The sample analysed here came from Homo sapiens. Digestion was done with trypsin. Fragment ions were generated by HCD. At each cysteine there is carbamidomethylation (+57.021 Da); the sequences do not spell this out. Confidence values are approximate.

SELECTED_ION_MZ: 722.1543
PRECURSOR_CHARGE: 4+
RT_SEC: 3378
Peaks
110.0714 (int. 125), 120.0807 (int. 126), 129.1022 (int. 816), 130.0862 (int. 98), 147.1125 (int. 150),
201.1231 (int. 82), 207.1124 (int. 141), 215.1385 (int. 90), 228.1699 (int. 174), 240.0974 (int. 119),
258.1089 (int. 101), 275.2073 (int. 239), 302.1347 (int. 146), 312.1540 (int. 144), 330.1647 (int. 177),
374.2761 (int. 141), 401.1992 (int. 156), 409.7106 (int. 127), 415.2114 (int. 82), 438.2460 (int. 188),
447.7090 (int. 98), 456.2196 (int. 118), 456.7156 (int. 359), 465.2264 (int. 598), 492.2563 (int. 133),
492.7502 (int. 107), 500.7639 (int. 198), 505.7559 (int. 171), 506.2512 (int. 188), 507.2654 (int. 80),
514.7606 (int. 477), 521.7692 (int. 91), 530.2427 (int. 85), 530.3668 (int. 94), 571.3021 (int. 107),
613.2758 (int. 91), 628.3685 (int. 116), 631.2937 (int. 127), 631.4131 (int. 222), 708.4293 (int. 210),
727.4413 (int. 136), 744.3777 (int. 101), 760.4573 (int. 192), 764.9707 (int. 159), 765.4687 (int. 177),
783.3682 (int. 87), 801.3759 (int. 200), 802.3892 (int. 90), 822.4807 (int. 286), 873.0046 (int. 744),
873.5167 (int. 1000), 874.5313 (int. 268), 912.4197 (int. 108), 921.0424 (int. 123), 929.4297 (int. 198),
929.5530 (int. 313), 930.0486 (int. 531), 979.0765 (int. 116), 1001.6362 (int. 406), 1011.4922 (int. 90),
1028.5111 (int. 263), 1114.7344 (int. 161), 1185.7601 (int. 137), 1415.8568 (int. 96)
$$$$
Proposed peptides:
- KTAHSFEQVLTDITEAIKLETGVVKK (secure)
Calculated monoisotopic mass: 2884.5910 Da | Share of listed intensity explained: 72% | Bond coverage: 16 of 25 | Protein match: Neuronal migration protein doublecortin (DCX, O43602) | Position in protein: 202-227 | Organism: Homo sapiens | Observed mass: 2884.588 Da
Ions assigned: y1 = 147.1125; y2 = 275.2073; y3 = 374.2761; y5 = 530.3668; y6 = 631.4131; y7 = 760.4573; y9 = 1001.6362; y11 = 1185.7601; y13 = 1415.8568; y13²⁺ = 708.4293; y14²⁺ = 764.9707; y15²⁺ = 822.4807; y16²⁺ = 873.0046; y17²⁺ = 929.5530; y18²⁺ = 979.0765; b4 = 438.2460; b7²⁺ = 401.1992; b8²⁺ = 465.2264; b9 = 1028.5111; b9²⁺ = 514.7606; b10²⁺ = 571.3021; y1-H2O = 129.1022; y1-NH3 = 130.0862; y17-NH3²⁺ = 921.0424; b5-H2O = 507.2654; b7-H2O = 783.3682; b8-NH3 = 912.4197; b8-H2O²⁺ = 456.2196; b8-NH3²⁺ = 456.7156; b9-NH3 = 1011.4922; b9-H2O²⁺ = 505.7559; b9-NH3²⁺ = 506.2512; internal LT = 215.1385; internal VK = 228.1699; internal EQ-H2O = 240.0974; internal EQ = 258.1089; internal TEA = 302.1347; internal LTD-H2O = 312.1540; internal LTD = 330.1647; imm H = 110.0714; imm F = 120.0807; y14²⁺ iso1 = 765.4687; y17²⁺ iso1 = 930.0486